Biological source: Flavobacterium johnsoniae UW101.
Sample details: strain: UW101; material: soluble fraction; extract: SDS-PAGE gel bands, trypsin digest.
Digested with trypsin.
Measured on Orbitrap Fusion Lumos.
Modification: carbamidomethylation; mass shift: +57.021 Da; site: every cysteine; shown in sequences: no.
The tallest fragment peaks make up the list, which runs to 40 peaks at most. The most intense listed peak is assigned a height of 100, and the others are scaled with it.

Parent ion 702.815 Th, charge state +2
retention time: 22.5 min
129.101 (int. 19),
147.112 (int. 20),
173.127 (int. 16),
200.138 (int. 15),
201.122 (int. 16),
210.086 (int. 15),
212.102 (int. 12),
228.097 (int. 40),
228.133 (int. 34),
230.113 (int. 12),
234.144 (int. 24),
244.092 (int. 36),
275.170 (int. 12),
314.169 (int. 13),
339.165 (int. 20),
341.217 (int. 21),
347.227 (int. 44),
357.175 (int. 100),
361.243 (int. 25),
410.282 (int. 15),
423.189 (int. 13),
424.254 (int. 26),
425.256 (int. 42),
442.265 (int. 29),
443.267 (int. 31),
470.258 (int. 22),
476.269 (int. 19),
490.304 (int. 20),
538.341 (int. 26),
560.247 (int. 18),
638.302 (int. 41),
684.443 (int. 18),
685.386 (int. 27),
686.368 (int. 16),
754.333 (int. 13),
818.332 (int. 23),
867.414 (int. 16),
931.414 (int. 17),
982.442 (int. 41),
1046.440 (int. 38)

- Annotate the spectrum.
  147.112: y1+ +K
423.189: y3+ +M[+15.9949]E
560.247: y4+ +H
818.332: y6+ +EE
931.414: y7+ +L
1046.440: y8+ +D
982.442: b9+
129.101: y1-H2O+
754.333: y6-CH4SO+
867.414: y7-CH4SO+
228.097: b3-H2O+

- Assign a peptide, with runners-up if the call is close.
  #1 ASSLDLEEHM[+15.9949]EK (99%)

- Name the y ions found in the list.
  y1, y3, y4, y6, y7 and y8.

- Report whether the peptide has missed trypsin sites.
  No.

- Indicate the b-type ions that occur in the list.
  b9.

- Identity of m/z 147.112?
  The ion observed at m/z 147.112 is y1+. It represents the last residue (K), charge 1+.